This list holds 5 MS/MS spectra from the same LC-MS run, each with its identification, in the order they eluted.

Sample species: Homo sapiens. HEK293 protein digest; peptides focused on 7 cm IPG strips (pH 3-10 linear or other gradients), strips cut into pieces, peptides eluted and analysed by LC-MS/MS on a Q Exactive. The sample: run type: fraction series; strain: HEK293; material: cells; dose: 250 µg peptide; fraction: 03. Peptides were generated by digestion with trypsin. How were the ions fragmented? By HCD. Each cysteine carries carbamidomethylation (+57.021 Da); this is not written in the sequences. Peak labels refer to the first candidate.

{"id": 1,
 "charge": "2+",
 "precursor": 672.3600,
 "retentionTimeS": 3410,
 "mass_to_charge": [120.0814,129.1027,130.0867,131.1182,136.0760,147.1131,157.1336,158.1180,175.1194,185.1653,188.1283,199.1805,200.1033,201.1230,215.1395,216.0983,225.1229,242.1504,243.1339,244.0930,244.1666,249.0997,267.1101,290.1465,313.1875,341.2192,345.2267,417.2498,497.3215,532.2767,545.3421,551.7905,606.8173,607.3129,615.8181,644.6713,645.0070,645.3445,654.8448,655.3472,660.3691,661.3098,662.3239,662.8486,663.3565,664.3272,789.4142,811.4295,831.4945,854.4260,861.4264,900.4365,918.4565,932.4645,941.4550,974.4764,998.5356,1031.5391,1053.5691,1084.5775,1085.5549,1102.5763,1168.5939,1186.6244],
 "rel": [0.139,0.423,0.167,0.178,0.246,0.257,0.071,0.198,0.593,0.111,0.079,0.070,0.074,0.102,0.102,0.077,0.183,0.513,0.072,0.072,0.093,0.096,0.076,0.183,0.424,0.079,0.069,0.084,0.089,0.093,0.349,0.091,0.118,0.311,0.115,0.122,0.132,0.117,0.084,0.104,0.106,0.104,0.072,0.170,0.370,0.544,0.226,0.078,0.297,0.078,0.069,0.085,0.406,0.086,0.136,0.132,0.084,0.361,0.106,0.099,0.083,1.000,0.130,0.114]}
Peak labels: 1102.5763 is y(9) | 242.1504 is b(2) | 313.1875 is b(3) | 129.1027 is y(1)-18 | 918.4565 is y(7) | 663.3565 is precursor-18^2 | 1031.5391 is y(8) | 545.3421 is y(4) | 607.3129 is y(10)-17^2 | 147.1131 is y(1) | 789.4142 is y(6) | 225.1229 is b(2)-17 | 130.0867 is y(1)-17 | 606.8173 is y(10)-18^2 | 615.8181 is y(10)^2 | 660.3691 is y(5) | 215.1395 is internal-LE-28 | 551.7905 is y(9)^2 | 900.4365 is y(7)-18 | 1085.5549 is y(9)-17 | 200.1033 is internal-QA | 243.1339 is internal-LE
Possible peptides:
#1 IQALEEDLREK: high
Monoisotopic mass: 1342.7092 Da; Matched intensity: 51%; Protein's organism: Homo sapiens; Observed mass: 1342.705 Da

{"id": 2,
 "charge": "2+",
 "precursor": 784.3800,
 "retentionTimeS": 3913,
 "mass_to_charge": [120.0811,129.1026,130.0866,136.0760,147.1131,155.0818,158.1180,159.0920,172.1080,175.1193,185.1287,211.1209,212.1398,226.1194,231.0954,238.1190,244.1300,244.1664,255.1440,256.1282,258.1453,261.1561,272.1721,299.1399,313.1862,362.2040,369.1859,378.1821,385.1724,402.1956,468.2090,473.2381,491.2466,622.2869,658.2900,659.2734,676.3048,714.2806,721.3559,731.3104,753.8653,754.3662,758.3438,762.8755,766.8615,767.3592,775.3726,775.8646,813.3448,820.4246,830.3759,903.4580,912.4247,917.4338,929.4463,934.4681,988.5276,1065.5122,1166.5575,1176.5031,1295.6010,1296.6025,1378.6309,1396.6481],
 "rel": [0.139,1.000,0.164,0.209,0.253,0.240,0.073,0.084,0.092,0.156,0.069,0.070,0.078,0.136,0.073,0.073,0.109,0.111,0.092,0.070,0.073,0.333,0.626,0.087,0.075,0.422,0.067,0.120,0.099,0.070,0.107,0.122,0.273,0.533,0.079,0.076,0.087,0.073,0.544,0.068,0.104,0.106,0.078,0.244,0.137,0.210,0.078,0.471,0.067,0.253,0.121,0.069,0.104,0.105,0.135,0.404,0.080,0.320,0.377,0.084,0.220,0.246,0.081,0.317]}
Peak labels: 129.1026 is y(1)-18 | 721.3559 is y(6) | 622.2869 is y(5) | 775.8646 is precursor-17^2 | 362.2040 is y(3) | 934.4681 is y(8) | 1166.5575 is y(10) | 261.1561 is y(2) | 1065.5122 is y(9) | 1396.6481 is y(12) | 491.2466 is y(4) | 820.4246 is y(7) | 147.1131 is y(1) | 1296.6025 is y(11) iso1 | 1295.6010 is y(11) | 130.0866 is y(1)-17 | 929.4463 is b(8)-17 | 473.2381 is y(4)-18 | 830.3759 is b(7)-17 | 244.1300 is y(2)-17 | 917.4338 is y(8)-17 | 385.1724 is b(3)-17 | 255.1440 is b(2)-18 | 172.1080 is b(1) | 1378.6309 is y(12)-18 | 775.3726 is precursor-18^2 | 313.1862 is internal-NVV | 402.1956 is b(3) | 256.1282 is b(2)-17 | 731.3104 is b(6)-17
Possible peptides:
#1 [Carbamyl]-KTETMNVVMETNK: fairly high
Monoisotopic mass: 1566.7382 Da; Matched intensity: 64%; Protein's organism: Homo sapiens; Observed mass: 1566.745 Da

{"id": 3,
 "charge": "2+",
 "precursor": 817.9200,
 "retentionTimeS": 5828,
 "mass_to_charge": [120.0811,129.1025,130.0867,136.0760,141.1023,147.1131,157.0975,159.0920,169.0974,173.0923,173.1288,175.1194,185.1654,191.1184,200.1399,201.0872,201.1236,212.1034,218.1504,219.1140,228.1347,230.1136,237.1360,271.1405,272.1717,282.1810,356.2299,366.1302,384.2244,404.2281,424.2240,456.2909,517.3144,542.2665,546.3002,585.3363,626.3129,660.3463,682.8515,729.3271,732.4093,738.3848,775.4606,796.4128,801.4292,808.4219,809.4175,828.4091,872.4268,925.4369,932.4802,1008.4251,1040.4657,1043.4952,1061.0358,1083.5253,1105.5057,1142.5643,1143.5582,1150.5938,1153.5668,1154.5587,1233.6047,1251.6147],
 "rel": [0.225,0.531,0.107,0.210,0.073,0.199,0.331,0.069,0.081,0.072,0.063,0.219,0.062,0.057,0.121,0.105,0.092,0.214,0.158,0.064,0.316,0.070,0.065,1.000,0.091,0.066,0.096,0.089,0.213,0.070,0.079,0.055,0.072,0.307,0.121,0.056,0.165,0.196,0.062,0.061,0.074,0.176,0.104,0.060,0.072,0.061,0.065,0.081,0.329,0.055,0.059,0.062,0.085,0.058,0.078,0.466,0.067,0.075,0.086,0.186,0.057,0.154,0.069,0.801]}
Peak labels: 271.1405 is b(2) | 1251.6147 is y(12) | 129.1025 is a(1) | 1083.5253 is y(10) | 157.0975 is b(1) | 872.4268 is y(8) | 228.1347 is internal-NL | 542.2665 is y(10)^2 | 212.1034 is internal-PN | 384.2244 is b(3) | 136.0760 is Imm-Y | 147.1131 is y(1) | 660.3463 is y(6) | 626.3129 is y(12)^2 | 1154.5587 is y(11) | 200.1399 is internal-NL-28 | 130.0867 is y(1)-17 | 356.2299 is a(3) | 169.0974 is internal-PA | 424.2240 is y(4) | 141.1023 is internal-PA-28 | 1233.6047 is y(12)-18 | 282.1810 is internal-LPA | 237.1360 is internal-HV | 682.8515 is y(13)^2
Possible peptides:
#1 [Carbamyl]-INLPAPNPDHVGGYK: high
Monoisotopic mass: 1633.8213 Da; Matched intensity: 65%; Protein's organism: Homo sapiens; Observed mass: 1633.825 Da

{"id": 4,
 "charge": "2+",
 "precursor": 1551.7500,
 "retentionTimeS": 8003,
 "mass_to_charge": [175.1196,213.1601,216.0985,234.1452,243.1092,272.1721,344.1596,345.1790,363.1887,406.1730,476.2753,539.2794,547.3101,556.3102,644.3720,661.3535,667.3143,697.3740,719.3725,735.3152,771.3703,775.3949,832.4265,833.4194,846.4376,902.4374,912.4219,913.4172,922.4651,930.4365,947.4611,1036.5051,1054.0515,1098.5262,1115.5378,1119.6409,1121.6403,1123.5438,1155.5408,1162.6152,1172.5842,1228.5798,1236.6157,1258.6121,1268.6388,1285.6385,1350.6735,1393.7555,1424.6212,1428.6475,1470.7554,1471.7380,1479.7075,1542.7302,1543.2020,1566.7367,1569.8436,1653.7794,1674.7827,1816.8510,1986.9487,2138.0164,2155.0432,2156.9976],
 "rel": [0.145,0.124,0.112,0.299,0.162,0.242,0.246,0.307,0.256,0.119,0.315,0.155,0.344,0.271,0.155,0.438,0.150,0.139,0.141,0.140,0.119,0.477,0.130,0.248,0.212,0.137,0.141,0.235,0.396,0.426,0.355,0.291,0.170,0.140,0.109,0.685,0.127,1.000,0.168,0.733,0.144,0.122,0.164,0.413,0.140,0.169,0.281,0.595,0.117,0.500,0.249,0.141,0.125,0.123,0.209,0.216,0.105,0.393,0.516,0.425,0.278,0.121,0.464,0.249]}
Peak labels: 1123.5438 is y(10) | 775.3949 is y(7) | 2155.0432 is y(20) | 661.3535 is y(6) | 930.4365 is b(8)-17 | 1816.8510 is y(16) | 922.4651 is y(8) | 1653.7794 is y(15) | 947.4611 is b(8) | 547.3101 is y(5) | 476.2753 is y(4) | 345.1790 is y(3)-18 | 234.1452 is y(2) | 1036.5051 is y(9) | 1350.6735 is y(12) | 1986.9487 is y(18) | 556.3102 is b(5) | 363.1887 is y(3) | 833.4194 is b(7) | 344.1596 is internal-TNQ | 1566.7367 is y(14) | 1285.6385 is b(12) | 1155.5408 is b(11)-17 | 1236.6157 is y(11) | 243.1092 is internal-NQ | 539.2794 is b(5)-17 | 1172.5842 is b(11) | 719.3725 is b(6) | 1098.5262 is b(10)-17 | 1268.6388 is b(12)-17 | 1479.7075 is y(13) | 213.1601 is b(2) | 1542.7302 is precursor-17^2 | 2138.0164 is y(20)-17 | 406.1730 is internal-NQY | 216.0985 is internal-TN | 1115.5378 is b(10)
Possible peptides:
#1 VITNQYNNPAGLYSSENISNFNNALESK with an M+1 precursor: fairly high
Monoisotopic mass: 3100.4738 Da; Matched intensity: 59%; Protein's organism: Homo sapiens; Observed mass: 3101.485 Da (M+1 peak)

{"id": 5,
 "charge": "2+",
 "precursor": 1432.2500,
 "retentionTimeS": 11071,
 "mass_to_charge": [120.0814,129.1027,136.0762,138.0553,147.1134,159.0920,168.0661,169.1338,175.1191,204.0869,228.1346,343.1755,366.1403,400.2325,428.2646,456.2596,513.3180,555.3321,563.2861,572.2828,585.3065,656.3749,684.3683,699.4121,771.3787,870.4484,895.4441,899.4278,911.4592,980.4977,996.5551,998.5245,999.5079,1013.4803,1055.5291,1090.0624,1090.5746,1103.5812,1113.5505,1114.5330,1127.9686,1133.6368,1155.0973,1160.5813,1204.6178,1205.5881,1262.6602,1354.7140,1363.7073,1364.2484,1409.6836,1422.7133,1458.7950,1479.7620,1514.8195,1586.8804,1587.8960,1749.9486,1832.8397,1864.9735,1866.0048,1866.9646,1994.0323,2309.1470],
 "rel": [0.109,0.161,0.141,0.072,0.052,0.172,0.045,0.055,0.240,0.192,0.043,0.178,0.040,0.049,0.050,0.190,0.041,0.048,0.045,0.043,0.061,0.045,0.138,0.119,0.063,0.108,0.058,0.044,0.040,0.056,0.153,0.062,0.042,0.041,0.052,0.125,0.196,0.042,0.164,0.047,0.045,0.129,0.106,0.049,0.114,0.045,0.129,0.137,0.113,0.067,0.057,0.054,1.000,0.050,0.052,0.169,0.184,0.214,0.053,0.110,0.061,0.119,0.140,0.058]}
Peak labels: 1458.7950 is y(14) | 175.1191 is y(1) | 1749.9486 is y(16) | 456.2596 is b(4) | 1587.8960 is y(15) iso1 | 343.1755 is b(3) | 159.0920 is Imm-W | 1586.8804 is y(15) | 1113.5505 is b(9) | 129.1027 is a(2) | 136.0762 is Imm-Y | 684.3683 is b(6) | 1133.6368 is y(11) | 1262.6602 is y(12) | 1090.0624 is y(19)^2 | 699.4121 is y(7) | 1864.9735 is y(17) | 870.4484 is b(7) | 998.5245 is b(8) | 980.4977 is b(8)-18 | 1422.7133 is precursor-18^2 | 428.2646 is a(4) | 400.2325 is y(4) | 555.3321 is b(5) | 656.3749 is a(6) | 513.3180 is y(5)
Possible peptides:
#1 VGWLVEWQDYKPVEYTAVSVLAGPR with an M+1 precursor: fairly high
Monoisotopic mass: 2861.4752 Da; Matched intensity: 59%; Protein's organism: Homo sapiens; Observed mass: 2862.485 Da (M+1 peak)